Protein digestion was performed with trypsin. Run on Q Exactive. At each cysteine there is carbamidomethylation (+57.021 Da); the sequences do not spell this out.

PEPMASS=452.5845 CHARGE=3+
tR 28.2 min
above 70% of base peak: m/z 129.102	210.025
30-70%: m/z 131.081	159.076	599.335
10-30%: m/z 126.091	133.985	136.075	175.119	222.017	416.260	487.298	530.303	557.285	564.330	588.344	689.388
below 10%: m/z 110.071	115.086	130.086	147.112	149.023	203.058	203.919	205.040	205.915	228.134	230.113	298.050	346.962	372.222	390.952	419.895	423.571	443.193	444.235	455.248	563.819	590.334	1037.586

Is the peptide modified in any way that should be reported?
None to report.

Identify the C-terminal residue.
That is arginine (R).

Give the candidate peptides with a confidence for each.
SAAAKTHTTALAGR (near certain)

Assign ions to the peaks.
175.119,y1 +R
416.260,y4 +LAG
487.298,y5 +A
588.344,y6 +T
689.388,y7 +T
563.819,y11++
599.335,y12++ +A
423.571,y13+++ +A
159.076,b2 +SA
230.113,b3 +A
455.248,y9-H2O++
1037.586,y10-H2O
590.334,y12-H2O++
131.081,a2
372.222,internal AAKT
110.071,imm(H)